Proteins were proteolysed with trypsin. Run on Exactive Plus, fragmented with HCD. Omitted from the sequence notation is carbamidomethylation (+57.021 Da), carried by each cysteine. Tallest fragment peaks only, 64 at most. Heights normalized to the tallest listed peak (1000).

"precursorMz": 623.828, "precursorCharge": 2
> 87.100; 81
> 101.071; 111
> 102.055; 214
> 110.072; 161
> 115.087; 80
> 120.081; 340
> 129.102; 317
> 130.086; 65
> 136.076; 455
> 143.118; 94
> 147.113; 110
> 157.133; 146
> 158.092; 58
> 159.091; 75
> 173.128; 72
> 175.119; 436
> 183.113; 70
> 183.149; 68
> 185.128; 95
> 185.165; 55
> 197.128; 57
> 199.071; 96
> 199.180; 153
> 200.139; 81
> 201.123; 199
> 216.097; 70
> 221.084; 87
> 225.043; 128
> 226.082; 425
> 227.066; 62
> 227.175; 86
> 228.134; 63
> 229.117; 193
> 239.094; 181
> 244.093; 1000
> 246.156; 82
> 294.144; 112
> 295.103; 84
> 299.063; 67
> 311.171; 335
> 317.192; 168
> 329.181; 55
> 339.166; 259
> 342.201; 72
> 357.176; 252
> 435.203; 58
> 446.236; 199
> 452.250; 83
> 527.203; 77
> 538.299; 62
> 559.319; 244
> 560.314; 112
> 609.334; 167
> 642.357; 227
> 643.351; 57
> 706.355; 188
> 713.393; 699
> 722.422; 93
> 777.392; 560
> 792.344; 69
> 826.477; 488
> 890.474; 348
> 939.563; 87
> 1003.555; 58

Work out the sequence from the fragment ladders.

The precursor sits at m/z 623.828 with charge 2+, so the neutral mass is 1245.641 Da.

y ions read from the C-terminal end; the starting point is water plus a proton (19.018):
y1 175.119: +156.101 = R
y2 246.156: +71.037 = A
y3 317.192: +71.036 = A
y4 446.236: +129.044 = E
y5 559.319: +113.083 = L/I
y6 706.355: +147.036 = M(+15.99)
y7 777.392: +71.037 = A
y8 890.474: +113.082 = L/I
y9 1003.555: +113.081 = L/I
Gap from the last y ion to MH+: 243.09 = a gap that may be D + Q, or E + N, or G + W (this step gives no order)

b series, reading in from the N-terminus, initial value a proton (1.007):
b2 244.093: +243.086 = a gap that may be D + Q, or E + N, or G + W (this step gives no order)
b3 357.176: +113.083 = L/I

Putting the steps together: <243.086>LLAM[Oxidation]LEAAR. This is not a full sequence. Read L as L or I.

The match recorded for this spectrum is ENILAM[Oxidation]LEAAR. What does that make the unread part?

- EN: calculated 243.086, observed 243.086
The whole peptide comes to 1245.639 Da, against 1245.641 measured.

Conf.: 0.99
Peak identities:
a_1	102.055
internal-LA-28	157.133
y_1-17	158.092
y_1	175.119
internal-LA	185.128
internal-IL-28	199.180
internal-NI-28	200.139
a_2	216.097
b_2-18	226.082
b_2-17	227.066
internal-IL	227.175
internal-NI	228.134
b_2	244.093
y_2	246.156
y_3	317.192
a_3	329.181
b_3-18	339.166
b_3	357.176
y_4	446.236
b_4-18	452.250
y_5	559.319
y_6-64	642.357
y_6	706.355
y_7-64	713.393
y_7	777.392
y_8-64	826.477
y_8	890.474
y_9-64	939.563
y_9	1003.555